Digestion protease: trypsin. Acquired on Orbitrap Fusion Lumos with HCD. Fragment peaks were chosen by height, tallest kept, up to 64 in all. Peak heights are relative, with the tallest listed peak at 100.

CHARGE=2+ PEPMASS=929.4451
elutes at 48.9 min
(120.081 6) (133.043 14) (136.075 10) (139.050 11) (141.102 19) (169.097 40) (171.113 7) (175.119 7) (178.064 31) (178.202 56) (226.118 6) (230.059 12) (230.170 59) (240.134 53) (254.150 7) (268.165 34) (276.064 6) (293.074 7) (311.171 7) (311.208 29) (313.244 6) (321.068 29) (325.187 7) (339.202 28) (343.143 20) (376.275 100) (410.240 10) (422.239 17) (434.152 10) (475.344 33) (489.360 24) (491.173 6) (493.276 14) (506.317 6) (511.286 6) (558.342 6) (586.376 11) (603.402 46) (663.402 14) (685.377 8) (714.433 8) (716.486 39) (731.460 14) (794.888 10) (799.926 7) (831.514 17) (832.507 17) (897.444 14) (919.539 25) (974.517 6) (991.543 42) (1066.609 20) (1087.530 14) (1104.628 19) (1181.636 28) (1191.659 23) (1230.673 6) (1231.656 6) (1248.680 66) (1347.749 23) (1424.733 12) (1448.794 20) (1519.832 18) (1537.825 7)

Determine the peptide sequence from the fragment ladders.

The neutral mass of the precursor (m/z 929.4451, 2+) is 1856.876 Da.

Stepping through the y ions from the C-terminus, beginning from water plus a proton (19.018):
y1 376.275: +357.257 = K(+229.16)
y2 475.344: +99.069 = V
y3 603.402: +128.058 = Q
y4 731.460: +128.058 = Q
y5 832.507: +101.047 = T
y6 919.539: +87.032 = S
y7 1066.609: +147.070 = F
y8 1181.636: +115.027 = D
y10 1424.733: +243.097 = a gap consistent with D + Q, or E + N, or G + W
y11 1537.825: +113.092 = L/I
From the final y ion to the whole peptide (MH+): 320.06 = maybe C(+57.02) + C(+57.02)

The b ions, taken from the N-terminus, build up from a proton (1.007):
b2 321.068: +320.061 = maybe C(+57.02) + C(+57.02)
b3 434.152: +113.084 = L/I
b4 491.173: +57.021 = G

Joining the ladders at b 491.173 and y 1181.636: 186.08 = W

Reading, N- to C-terminus: [320.061 Da]LGWDFSTQQVK(tmt) (unresolved stretches are given as masses). Any L could be I.

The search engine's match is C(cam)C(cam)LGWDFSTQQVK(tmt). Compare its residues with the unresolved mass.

- C(cam)C(cam): calculated 320.061, observed 320.061
Its calculated mass is 1856.875 Da, and the precursor gives 1856.876.

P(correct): 99%
Annotated peaks: immonium F (120.081); a1 (133.043); tag ion (230.170); a2 (293.074); b2 (321.068); y1 (376.275); b3 (434.152); y2 (475.344); b4 (491.173); y3-NH3 (586.376); y3 (603.402); y4-NH3 (714.433); y4 (731.460); y5 (832.507); y6 (919.539); y7 (1066.609); y8 (1181.636); y10 (1424.733); y11 (1537.825)